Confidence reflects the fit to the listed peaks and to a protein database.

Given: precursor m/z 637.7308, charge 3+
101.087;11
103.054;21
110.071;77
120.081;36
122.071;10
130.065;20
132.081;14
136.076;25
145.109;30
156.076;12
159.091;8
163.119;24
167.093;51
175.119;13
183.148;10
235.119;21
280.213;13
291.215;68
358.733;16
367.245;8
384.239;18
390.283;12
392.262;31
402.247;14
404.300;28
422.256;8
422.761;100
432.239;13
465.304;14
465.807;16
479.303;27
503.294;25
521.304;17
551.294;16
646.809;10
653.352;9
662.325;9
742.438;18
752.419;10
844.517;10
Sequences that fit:
- [+144.1021]-K[+144.1021]GLEQLLVGGSHLK[+144.1021], 0.90
Modified residues: an iTRAQ 4-plex tag on the N-terminus, an iTRAQ 4-plex tag on K1 and an iTRAQ 4-plex tag on K14
Molecular formula: C78[13C]9H151N22[15N]3O22
Theoretical neutral mass: 1910.1679 Da
Mass error: +1.4 ppm
Intensity explained: 42%
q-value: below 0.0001
Source protein: Collagen alpha-1(VI) chain (COL6A1, P12109)
Location: 135-148
Protein's organism: Homo sapiens
Observed mass: 1910.171 Da
Annotated peaks: b5²⁺ (422.76), Imm-H (110.07), y1 (291.22), whole tag (145.11), y2 (404.30), b6²⁺ (479.30), y6 (742.44), b4²⁺ (358.73), b5 (844.52)

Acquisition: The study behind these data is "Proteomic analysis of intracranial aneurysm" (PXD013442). The sample analysed here came from Homo sapiens. Conditions of this sample: material: brain vessel tissue; groups in itraq mix: control and three intracranial aneurysm subgroups (pooled). The protease used was trypsin. Data were collected with HCD fragmentation on LTQ Orbitrap.